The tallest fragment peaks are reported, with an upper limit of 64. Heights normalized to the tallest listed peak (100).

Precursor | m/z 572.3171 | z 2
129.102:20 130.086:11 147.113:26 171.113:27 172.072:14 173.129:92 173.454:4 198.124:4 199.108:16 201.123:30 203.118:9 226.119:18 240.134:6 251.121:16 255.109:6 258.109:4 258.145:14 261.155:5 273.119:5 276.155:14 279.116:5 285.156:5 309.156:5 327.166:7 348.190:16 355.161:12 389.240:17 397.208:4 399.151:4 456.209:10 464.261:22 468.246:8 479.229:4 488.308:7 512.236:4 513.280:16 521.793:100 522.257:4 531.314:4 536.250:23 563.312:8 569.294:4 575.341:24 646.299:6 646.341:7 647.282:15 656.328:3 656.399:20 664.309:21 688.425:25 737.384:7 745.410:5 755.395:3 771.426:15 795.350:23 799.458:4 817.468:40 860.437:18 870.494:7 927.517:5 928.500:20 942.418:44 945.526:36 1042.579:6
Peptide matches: {"TPQELSVLEK": "99%"}
Modifications: none; Molecular formula: C50H86N12O18; Calculated mass: 1142.6183 Da; Explained intensity: 55%; Backbone bonds with an ion: 9 of 9; Protein: Signal transduction hydrolase (SMUL_1102, A0AA86DXR6); Protein positions: 169-178
What each peak is:
- y_1-H2O, 129.102
- y_1-NH3, 130.086
- y_1, 147.113
- a_2, 171.113
- internal-PQ-CO, 198.124
- b_2, 199.108
- internal-PQ, 226.119
- internal-QE, 258.109
- y_2-H2O, 258.145
- y_2, 276.155
- b_3-H2O, 309.156
- b_3, 327.166
- internal-PQE, 355.161
- y_3, 389.240
- b_4, 456.209
- y_8-H2O^2+, 464.261
- internal-PQEL, 468.246
- y_4, 488.308
- y_9-NH3^2+, 513.280
- y_9^2+, 521.793
- p-H2O^2+, 563.312
- b_5, 569.294
- y_5, 575.341
- b_6, 656.328
- y_6, 688.425
- b_7-H2O, 737.384
- b_7, 755.395
- y_7-H2O, 799.458
- y_7, 817.468
- y_8-H2O, 927.517
- y_8-NH3, 928.500
- y_8, 945.526
- y_9, 1042.579
Probable co-eluting peptide: SIFMQGMSNK, 2+, precursor 571.77. Ions: b_2 201.123, y_2 261.155, b_3 348.190, b_4 479.229, y_5 536.250, b_6 664.309, b_7 795.350, y_8 942.418

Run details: The study covers Sulfurospirillum multivorans and Sulfurospirillum cavolei NBRC 109482. Conditions of this sample: material: cells; extract: crude extract, short SDS gel cleanup. Protease for the digest: trypsin. MS2 spectra: HCD, acquired on Orbitrap Fusion.